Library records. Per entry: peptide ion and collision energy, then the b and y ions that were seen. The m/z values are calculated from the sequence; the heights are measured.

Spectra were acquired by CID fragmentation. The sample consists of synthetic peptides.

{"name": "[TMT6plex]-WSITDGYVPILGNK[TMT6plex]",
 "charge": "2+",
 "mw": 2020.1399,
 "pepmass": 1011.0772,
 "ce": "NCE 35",
 "peak_list": {"870.561": [100, "y6"], "832.440": [99, "b5"], "1189.714": [80, "y9"], "1151.593": [63, "b8"], "1052.525": [35, "b7"], "969.629": [23, "y7"], "547.340": [19, "y3"], "660.424": [19, "y4"], "1405.789": [15, "y11"], "616.366": [13, "b3"], "503.282": [12, "b2"], "889.462": [12, "b6"], "376.276": [11, "y1"], "717.413": [10, "b4"], "1361.730": [9, "b10"], "416.250": [8, "b1"], "1304.741": [8, "y10"], "1605.905": [7, "y13"], "1132.693": [6, "y8"], "1474.814": [6, "b11"], "490.319": [3, "y2"], "773.508": [3, "y5"], "1518.873": [3, "y12"], "1645.879": [3, "b13"], "485.318": [2, "y7++"], "759.940": [2, "y12++"], "1248.646": [2, "b9"], "1531.836": [2, "b12"], "703.398": [1, "y11++"], "803.456": [1, "y13++"]}}

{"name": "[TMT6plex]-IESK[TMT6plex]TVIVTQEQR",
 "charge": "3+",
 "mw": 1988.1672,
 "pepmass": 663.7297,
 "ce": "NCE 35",
 "peak_list": {"916.587": [100, "b4"], "844.006": [74, "b11++"], "558.855": [41, "b6++"], "615.397": [33, "b7++"], "559.329": [31, "b3"], "303.178": [27, "y2"], "823.967": [27, "y12++"], "759.446": [26, "y11++"], "509.321": [24, "b5++"], "873.479": [22, "y7"], "779.484": [21, "b10++"], "715.455": [20, "b9++"], "760.395": [17, "y6"], "908.035": [15, "b12++"], "458.797": [11, "b4++"], "472.297": [11, "b2"], "343.254": [6, "b1"], "972.547": [5, "y8"], "1073.595": [5, "y9"], "664.931": [4, "b8++"], "537.301": [2, "y9++"], "1116.703": [2, "b6"], "1229.787": [2, "b7"], "1328.855": [2, "b8"], "432.220": [1, "y3"]}}

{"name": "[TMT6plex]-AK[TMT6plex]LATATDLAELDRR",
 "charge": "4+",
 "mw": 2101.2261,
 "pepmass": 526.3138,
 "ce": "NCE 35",
 "peak_list": {"615.877": [100, "b8++"], "166.114": [24, "y2++"], "436.751": [21, "y7++"], "643.379": [17, "b14+++"], "672.419": [17, "b9++"], "772.458": [15, "b11++"], "707.937": [13, "b10++"], "331.220": [7, "y2"], "507.839": [7, "b6++"], "280.169": [6, "y4++"], "386.278": [5, "b3++"], "175.119": [4, "y1"], "421.797": [4, "b4++"], "558.363": [4, "b7++"], "329.736": [3, "b2++"], "472.321": [3, "b5++"], "230.129": [2, "y5+++"], "344.690": [2, "y5++"], "559.331": [2, "y4"], "601.349": [2, "y14+++"], "658.465": [2, "b2"], "666.349": [2, "y12++"], "722.891": [2, "y13++"], "759.411": [2, "y6"], "829.000": [2, "b12++"], "380.209": [1, "y6++"], "494.265": [1, "y8++"], "544.788": [1, "y9++"], "580.307": [1, "y10++"]}}

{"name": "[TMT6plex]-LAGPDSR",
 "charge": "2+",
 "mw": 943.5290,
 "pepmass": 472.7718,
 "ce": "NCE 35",
 "peak_list": {"683.393": [100, "b5"], "262.151": [83, "y2"], "414.291": [7, "b2"], "343.254": [6, "b1"], "175.119": [5, "y1"], "602.289": [4, "y6"], "531.252": [3, "y5"], "770.425": [3, "b6"]}}

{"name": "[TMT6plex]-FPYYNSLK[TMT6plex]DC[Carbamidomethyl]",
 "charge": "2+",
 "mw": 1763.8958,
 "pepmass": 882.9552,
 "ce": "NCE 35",
 "peak_list": {"793.935": [100, "b9++"], "1388.672": [78, "y9"], "377.239": [33, "b1"], "851.449": [24, "y5"], "736.421": [23, "b8++"], "651.333": [12, "y3"], "694.840": [12, "y9++"], "965.492": [12, "y6"], "1128.556": [12, "y7"], "800.418": [9, "b4"], "637.355": [6, "b3"], "764.417": [6, "y4"], "914.461": [5, "b5"], "1114.577": [5, "b7"], "1291.619": [4, "y8"], "1001.493": [3, "b6"], "474.291": [1, "b2"], "646.313": [1, "y8++"]}}

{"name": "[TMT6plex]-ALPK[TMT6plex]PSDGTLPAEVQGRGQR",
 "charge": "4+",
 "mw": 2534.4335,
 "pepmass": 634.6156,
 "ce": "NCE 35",
 "peak_list": {"684.871": [100, "y13++"], "584.361": [89, "b7++"], "708.057": [61, "y18+++"], "719.937": [45, "b10++"], "868.602": [43, "b4"], "400.728": [39, "y7++"], "787.781": [33, "b19+++"], "834.427": [28, "y16++"], "434.805": [25, "b4++"], "745.752": [19, "y19+++"], "414.291": [17, "b2"], "663.395": [16, "b9++"], "612.871": [13, "b8++"], "301.207": [12, "b1"], "803.982": [11, "b12++"], "549.294": [10, "y10++"], "556.620": [9, "y16+++"], "675.706": [8, "y17+++"], "742.384": [8, "y14++"], "526.847": [7, "b6++"], "605.836": [7, "y11++"], "726.088": [7, "b17+++"], "360.199": [4, "y3"], "745.095": [4, "b18+++"], "701.380": [3, "y6"], "768.464": [3, "b11++"], "918.038": [3, "b14++"], "1010.578": [3, "b16++"], "1097.581": [3, "y10"], "573.322": [2, "y5"], "656.360": [2, "y12++"], "785.900": [2, "y15++"], "1013.056": [2, "y17++"], "334.181": [1, "y9+++"], "483.331": [1, "b5++"], "495.259": [1, "y14+++"], "511.344": [1, "b3"], "516.300": [1, "y4"], "524.269": [1, "y15+++"], "1061.582": [1, "y18++"]}}

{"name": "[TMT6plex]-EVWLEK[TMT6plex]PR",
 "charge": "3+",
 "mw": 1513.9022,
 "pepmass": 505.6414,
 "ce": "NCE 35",
 "peak_list": {"315.218": [100, "y3++"], "622.376": [86, "b6++"], "578.856": [43, "y7++"], "644.361": [40, "b3"], "886.487": [38, "b5"], "272.172": [19, "y2"], "175.119": [17, "y1"], "670.903": [17, "b7++"], "458.281": [16, "b2"], "359.213": [14, "b1"], "757.445": [12, "b4"], "529.321": [9, "y6++"], "758.472": [9, "y4"], "436.282": [6, "y5++"], "379.740": [5, "y4++"], "629.430": [4, "y3"], "871.556": [3, "y5"]}}

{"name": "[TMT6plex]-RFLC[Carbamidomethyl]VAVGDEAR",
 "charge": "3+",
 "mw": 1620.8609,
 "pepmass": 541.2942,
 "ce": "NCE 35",
 "peak_list": {"624.342": [100, "b9++"], "688.863": [80, "b10++"], "246.156": [51, "y2"], "375.199": [35, "y3"], "488.784": [35, "b6++"], "646.424": [19, "b3"], "453.265": [17, "b5++"], "717.353": [17, "y7"], "724.382": [15, "b11++"], "547.247": [14, "y5"], "403.731": [10, "b4++"], "566.829": [9, "b8++"], "976.560": [7, "b6"], "175.119": [6, "y1"], "816.421": [4, "y8"], "323.716": [3, "b3++"], "490.226": [3, "y4"], "905.523": [3, "b5"], "193.639": [1, "b1++"], "267.173": [1, "b2++"], "359.180": [1, "y7++"], "386.271": [1, "b1"], "806.454": [1, "b4"]}}

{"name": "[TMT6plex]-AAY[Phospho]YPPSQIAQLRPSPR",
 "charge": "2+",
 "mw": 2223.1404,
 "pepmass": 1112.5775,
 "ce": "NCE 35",
 "peak_list": {"1446.818": [100, "y13"], "778.337": [78, "b4"], "1059.475": [69, "b7"], "924.537": [48, "y8"], "805.444": [47, "y14++"], "1037.621": [38, "y9"], "962.477": [35, "y16++"], "1768.898": [33, "b13"], "1025.522": [31, "b16++"], "1300.618": [31, "b9"], "456.257": [30, "y4"], "723.912": [27, "y13++"], "615.274": [26, "b3"], "372.244": [22, "b2"], "976.995": [20, "b15++"], "725.442": [17, "y6"], "853.500": [16, "y7"], "1612.797": [16, "b12"], "612.358": [15, "y5"], "1371.655": [13, "b10"], "926.959": [12, "y15++"], "1165.680": [12, "y10"], "875.390": [11, "b5"], "1499.713": [11, "b11"], "1349.765": [10, "y12"], "1187.534": [9, "b8"], "1609.881": [9, "y14"], "933.479": [8, "b14++"], "1952.983": [7, "b15"], "884.953": [6, "b13++"], "972.443": [6, "b6"], "359.204": [4, "y3"], "1865.951": [4, "b14"], "462.772": [3, "y8++"], "1923.948": [3, "y16"], "675.386": [2, "y12++"], "1252.712": [2, "y11"], "1852.911": [2, "y15"], "626.860": [1, "y11++"]}}

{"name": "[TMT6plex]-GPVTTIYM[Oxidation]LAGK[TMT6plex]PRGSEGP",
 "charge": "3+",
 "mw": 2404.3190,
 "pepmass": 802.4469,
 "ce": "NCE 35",
 "peak_list": {"699.342": [100, "y7"], "853.999": [100, "b12++"], "685.408": [50, "b5"], "1056.600": [50, "y8"], "1113.621": [50, "y9"]}}